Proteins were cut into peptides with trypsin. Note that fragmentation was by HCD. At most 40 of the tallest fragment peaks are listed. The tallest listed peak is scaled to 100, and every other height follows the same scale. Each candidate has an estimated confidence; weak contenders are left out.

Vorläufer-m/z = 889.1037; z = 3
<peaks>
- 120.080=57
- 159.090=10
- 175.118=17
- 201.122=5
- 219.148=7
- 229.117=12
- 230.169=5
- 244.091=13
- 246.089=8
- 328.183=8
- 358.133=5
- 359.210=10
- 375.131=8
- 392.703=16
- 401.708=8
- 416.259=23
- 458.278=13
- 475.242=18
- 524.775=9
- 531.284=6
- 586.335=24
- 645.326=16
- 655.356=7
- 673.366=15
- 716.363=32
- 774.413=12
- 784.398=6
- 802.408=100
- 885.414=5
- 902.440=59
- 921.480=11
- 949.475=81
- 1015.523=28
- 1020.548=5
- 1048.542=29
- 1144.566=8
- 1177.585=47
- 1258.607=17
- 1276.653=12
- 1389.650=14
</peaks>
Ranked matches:
* (+229.16)-EVQSEFVEVMNEIWANDQIR - confident
Mods: a TMT 6/10/11-plex tag on the N-terminus | Formula: C114[13C]4H182N29[15N]O38S | Monoisotopic mass: 2664.3057 Da | Precursor error: -6.1 ppm | Matched intensity: 93% | Precursor neutral mass: 2664.289 Da | Residues the ladder does not order: Q18-I19
Peak annotations: 175.118 [y1], 416.259 [y3], 531.284 [y4], 645.326 [y5], 716.363 [y6], 902.440 [y7], 1015.523 [y8], 1144.566 [y9], 1258.607 [y10], 1389.650 [y11], 359.210 [b1], 458.278 [b2], 586.335 [b3], 673.366 [b4], 802.408 [b5], 949.475 [b6], 1048.542 [b7], 1177.585 [b8], 1276.653 [b9], 885.414 [y7-NH3], 655.356 [b4-H2O], 784.398 [b5-H2O], 774.413 [a5], 921.480 [a6], 1020.548 [a7], 201.122 [int(VE-CO)], 229.117 [int(VE)], 244.091 [int(NE)], 246.089 [int(MN)], 328.183 [int(VEV)], 358.133 [int(NDQ)], 375.131 [int(MNE)], 120.080 [immonium F], 159.090 [immonium W], 230.169 [tag ion]